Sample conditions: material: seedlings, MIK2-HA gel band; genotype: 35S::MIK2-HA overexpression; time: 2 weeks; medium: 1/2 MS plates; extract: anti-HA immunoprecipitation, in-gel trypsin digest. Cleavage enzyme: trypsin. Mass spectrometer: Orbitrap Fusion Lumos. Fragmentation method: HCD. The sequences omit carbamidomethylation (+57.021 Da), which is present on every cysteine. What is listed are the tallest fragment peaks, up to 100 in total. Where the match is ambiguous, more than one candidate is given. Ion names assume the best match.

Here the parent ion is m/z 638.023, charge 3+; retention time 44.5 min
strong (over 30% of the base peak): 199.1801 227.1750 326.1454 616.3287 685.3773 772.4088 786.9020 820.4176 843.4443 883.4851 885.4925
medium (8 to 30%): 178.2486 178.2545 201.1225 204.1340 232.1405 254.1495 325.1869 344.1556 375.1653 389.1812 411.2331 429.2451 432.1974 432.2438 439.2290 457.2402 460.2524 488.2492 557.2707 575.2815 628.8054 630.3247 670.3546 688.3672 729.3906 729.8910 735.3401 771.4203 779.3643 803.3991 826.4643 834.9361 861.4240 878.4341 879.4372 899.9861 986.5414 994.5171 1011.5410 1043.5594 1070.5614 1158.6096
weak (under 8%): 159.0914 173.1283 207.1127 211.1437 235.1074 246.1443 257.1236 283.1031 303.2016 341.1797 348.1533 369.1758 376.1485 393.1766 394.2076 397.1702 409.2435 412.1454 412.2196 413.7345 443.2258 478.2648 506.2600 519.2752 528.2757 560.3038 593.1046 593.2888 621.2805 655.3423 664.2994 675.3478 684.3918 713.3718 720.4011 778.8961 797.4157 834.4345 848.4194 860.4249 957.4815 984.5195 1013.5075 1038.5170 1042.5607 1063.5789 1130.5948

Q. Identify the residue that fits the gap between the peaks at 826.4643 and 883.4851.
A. Gap 57.0208: glycine (G), residue mass 57.0215.

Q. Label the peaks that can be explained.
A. y2+ +GK 204.1340 | y3+ +V 303.2016 | y4+ +E 432.2438 | y5+ +S 519.2752 | y6+ +P 616.3287 | y8+ +PI 826.4643 | y8++ 413.7345 | y9+ +G 883.4851 | y10+ +Q 1011.5410 | y11+ +F 1158.6096 | y14++ +GNK 729.3906 | y15++ +D 786.9020 | y16++ +L 843.4443 | y17++ +L 899.9861 | b2+ +LL 227.1750 | y10-NH3+ 994.5171 | y16-H2O++ 834.4345 | y16-NH3++ 834.9361 | a2+ 199.1801 | y14++ isotope 729.8910

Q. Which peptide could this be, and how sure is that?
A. LLLDGNKFQGPIPSEVGK
Estimated confidence: high, 99%